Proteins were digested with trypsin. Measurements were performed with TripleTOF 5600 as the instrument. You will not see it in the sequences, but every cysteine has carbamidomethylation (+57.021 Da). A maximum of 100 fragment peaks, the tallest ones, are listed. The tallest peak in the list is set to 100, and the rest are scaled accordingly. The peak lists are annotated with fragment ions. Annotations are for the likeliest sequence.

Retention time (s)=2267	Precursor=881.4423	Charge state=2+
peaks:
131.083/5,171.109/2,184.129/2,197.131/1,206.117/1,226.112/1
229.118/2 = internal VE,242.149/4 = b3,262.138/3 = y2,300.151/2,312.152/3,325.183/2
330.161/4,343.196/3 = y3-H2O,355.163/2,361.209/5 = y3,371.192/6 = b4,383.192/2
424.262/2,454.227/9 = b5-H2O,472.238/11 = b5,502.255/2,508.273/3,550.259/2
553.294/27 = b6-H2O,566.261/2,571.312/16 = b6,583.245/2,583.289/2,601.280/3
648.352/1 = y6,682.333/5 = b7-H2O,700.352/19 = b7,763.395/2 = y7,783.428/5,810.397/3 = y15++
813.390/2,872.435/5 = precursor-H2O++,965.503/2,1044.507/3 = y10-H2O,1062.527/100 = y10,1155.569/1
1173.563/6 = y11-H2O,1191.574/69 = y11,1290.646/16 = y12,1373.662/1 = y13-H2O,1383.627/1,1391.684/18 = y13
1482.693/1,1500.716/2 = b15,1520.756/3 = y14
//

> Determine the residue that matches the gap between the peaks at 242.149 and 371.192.
The gap equals 129.043 and corresponds to glutamate (E), which has a residue mass of 129.043.

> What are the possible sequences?
AAVETVEPTTDSSIVDK
Conf.: 99%

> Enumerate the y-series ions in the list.
y2, y3, y6, y7, y10, y11, y12, y13, y14 and y15.

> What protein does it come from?
Transketolase-1, chloroplastic (TKL-1, Q8RWV0), residues 67 to 83; it is shared, with other genes numbering 1.

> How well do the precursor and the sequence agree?
The calculated m/z comes out at 881.4413, for an error of +1.2 ppm.